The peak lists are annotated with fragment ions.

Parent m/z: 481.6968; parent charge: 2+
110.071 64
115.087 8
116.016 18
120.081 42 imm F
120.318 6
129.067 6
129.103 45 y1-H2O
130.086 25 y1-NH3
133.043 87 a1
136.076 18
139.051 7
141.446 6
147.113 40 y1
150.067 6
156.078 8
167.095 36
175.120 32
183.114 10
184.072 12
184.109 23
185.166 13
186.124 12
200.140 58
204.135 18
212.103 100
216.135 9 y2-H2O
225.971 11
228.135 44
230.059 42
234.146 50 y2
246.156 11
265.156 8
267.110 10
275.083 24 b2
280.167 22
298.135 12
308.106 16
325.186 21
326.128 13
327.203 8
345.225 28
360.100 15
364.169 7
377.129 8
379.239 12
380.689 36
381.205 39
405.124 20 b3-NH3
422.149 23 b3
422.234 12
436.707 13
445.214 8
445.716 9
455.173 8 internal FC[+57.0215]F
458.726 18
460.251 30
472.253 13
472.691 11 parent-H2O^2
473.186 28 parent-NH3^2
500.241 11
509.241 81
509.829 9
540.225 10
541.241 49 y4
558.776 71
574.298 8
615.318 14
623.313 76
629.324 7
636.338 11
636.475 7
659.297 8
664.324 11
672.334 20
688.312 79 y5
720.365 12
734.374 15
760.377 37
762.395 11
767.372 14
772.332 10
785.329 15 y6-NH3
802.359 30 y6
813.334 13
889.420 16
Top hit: C[+57.0215]NFC[+57.0215]FSK
Confidence: 0.99
Calculated monoisotopic mass: 961.3786 Da
Error: +0.5 ppm
Matched intensity: 30%
Bond coverage: 5 of 6
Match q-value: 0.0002
Species: Scophthalmus maximus
Precursor neutral mass: 961.379 Da

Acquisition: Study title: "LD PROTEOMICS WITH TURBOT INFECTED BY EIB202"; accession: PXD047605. The sample was taken from Scophthalmus maximus. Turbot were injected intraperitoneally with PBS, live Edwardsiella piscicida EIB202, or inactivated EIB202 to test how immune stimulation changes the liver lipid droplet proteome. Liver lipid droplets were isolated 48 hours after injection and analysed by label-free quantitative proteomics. Sample details: material: liver lipid droplets; time: 48 hours post-injection; treatment: PBS injection (control). The peptides result from digestion with trypsin. Mass spectrometer Q Exactive HF, fragmentation HCD.